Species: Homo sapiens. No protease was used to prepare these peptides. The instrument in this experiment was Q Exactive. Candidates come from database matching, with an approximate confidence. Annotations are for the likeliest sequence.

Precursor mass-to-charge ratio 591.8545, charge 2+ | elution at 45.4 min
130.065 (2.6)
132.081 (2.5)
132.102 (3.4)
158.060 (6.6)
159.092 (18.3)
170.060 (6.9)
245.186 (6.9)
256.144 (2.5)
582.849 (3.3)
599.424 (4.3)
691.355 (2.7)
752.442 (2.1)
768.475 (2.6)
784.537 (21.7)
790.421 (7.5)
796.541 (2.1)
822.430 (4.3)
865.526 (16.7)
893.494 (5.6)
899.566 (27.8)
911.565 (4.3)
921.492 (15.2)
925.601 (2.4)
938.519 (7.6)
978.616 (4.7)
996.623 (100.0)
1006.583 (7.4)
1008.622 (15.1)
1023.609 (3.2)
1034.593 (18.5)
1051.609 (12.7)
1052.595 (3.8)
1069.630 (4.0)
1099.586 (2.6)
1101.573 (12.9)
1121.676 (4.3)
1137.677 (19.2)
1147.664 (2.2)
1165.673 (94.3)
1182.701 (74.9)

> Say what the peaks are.
y1 +L	132.10
y2 +L	245.19
y5 +RVV	599.42
y7 +GK	784.54
y8 +D	899.57
y9 +P	996.62
b8	938.52
b9 +L	1051.61
y9-18	978.62
b7-17	822.43
b8-17	921.49
a2	256.14
a9	1023.61
precursor-18^2	582.85
precursor	1182.70
immonium W	159.09

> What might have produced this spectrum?
WPDGKRVVLL
Assignment confidence: 0.99

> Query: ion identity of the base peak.
The peak at m/z 996.623 is assigned to y9, which represents the last 9 residues (PDGKRVVLL), charge 1+.

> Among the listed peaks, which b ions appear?
b8 and b9.